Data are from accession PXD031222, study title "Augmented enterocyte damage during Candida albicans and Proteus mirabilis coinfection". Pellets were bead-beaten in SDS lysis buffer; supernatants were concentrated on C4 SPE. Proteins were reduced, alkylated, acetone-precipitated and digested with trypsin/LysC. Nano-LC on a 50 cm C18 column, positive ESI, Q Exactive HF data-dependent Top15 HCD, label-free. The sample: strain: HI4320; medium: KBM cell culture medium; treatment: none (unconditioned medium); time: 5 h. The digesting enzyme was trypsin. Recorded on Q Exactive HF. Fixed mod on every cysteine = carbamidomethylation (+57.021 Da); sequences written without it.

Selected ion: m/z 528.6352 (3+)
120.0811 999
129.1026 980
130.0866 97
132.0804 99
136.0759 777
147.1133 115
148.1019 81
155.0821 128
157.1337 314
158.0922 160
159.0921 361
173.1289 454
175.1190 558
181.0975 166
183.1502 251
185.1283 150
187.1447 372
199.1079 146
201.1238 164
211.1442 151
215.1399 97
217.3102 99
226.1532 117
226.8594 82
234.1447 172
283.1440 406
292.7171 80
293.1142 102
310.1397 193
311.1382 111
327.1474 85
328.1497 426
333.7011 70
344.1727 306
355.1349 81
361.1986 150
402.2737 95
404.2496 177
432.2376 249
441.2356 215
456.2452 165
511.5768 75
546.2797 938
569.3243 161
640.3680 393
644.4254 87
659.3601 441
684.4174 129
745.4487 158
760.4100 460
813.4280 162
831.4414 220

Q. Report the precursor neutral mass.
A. The neutral mass is 1582.884 Da, from (m/z − 1.00728) × 3.

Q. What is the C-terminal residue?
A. Arginine, R.

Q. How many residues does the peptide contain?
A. Residues: 14.

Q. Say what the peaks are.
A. {"175.1190": "y1+", "361.1986": "y2+", "432.2376": "y3+", "546.2797": "y4+", "659.3601": "y5+", "760.4100": "y6+", "831.4414": "y7+", "185.1283": "b2+", "640.3680": "b6+", "158.0922": "y1-NH3+", "344.1727": "y2-NH3+", "813.4280": "y7-H2O+", "157.1337": "a2+", "310.1397": "internal PTE-H2O", "328.1497": "internal PTE", "441.2356": "internal PTEI", "456.2452": "internal KPTE", "159.0921": "imm(W)"}

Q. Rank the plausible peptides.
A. ALKPTEIATINAWR (prob. 99%)

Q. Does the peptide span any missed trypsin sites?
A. None were missed.